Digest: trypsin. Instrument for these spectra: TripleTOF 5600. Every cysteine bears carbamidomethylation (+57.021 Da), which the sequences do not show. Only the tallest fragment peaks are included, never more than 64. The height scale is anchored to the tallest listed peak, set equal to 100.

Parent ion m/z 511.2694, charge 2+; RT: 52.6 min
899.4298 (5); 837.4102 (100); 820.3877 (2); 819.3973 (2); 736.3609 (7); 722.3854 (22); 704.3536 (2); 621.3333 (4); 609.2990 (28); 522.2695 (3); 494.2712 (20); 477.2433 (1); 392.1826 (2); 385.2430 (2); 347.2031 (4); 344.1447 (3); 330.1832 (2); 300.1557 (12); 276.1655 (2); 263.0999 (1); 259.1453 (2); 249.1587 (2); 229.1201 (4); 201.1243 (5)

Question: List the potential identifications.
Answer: AIDIDFATR (high)

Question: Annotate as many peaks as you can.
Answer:
* 201.1243 = internal ID-CO
* 229.1201 = internal ID
* 276.1655 = y2
* 300.1557 = b3
* 344.1447 = internal DID
* 347.2031 = y3
* 477.2433 = y4-NH3
* 494.2712 = y4
* 609.2990 = y5
* 722.3854 = y6
* 819.3973 = y7-H2O
* 820.3877 = y7-NH3
* 837.4102 = y7

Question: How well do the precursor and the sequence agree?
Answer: A theoretical m/z of 511.2693 puts the error at +0.2 ppm.

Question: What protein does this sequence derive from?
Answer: Cytosolic fatty-acid binding proteins domain-containing protein (GSONMT00052674001, A0A060Y721), residues 57 to 65; it is shared, with other genes numbering 2.

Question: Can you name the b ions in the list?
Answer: b3.

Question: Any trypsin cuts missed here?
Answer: Count: 0.